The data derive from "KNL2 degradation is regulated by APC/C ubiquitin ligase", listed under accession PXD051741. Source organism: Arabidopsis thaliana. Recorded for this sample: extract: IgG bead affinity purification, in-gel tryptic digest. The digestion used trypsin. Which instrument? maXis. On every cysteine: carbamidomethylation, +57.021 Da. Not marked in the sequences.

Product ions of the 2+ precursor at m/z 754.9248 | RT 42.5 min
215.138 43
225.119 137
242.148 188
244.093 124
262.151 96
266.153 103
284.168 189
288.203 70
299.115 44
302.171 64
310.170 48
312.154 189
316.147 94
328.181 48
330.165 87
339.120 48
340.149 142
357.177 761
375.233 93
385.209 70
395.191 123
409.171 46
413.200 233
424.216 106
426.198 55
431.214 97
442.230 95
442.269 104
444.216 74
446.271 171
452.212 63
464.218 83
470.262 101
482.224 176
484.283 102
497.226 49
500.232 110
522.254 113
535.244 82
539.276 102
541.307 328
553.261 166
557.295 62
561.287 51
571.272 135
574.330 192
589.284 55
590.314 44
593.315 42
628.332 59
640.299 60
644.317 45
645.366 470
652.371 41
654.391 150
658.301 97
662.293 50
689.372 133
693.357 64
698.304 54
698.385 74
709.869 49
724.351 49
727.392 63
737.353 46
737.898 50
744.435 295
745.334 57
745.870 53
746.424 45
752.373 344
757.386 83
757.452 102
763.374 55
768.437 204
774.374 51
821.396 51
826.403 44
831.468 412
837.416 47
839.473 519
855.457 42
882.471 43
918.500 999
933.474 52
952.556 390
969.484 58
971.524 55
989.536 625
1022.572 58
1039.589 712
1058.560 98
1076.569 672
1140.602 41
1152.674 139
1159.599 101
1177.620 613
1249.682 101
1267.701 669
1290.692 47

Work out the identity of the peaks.
225.119  b2-NH3
242.148  b2
284.168  y2
340.149  b3-NH3
357.177  b3
442.269  a4
470.262  b4
484.283  y4
539.276  b5-H2O
541.307  y5
557.295  b5
652.371  b6-H2O
654.391  y6
689.372  y13-H2O^2+
698.385  y13^2+
768.437  y7
839.473  y8
855.457  b8
952.556  y9
1022.572  y10-NH3
1039.589  y10
1152.674  y11
1249.682  y12-H2O
1267.701  y12

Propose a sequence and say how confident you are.
LQDLSLANIGSIHK
Probability: 99%
Probable co-eluting peptide: ESITSASSVAQALSR, charge 2, m/z 753.89; its peaks: y2 262.151, b3 330.165, y3 375.233, b4 431.214, y4 446.271, y5 574.330, b6 589.284, y6 645.366, y7 744.435, y8 831.468, y9 918.500, y10 989.536, y11 1076.569, y12 1177.620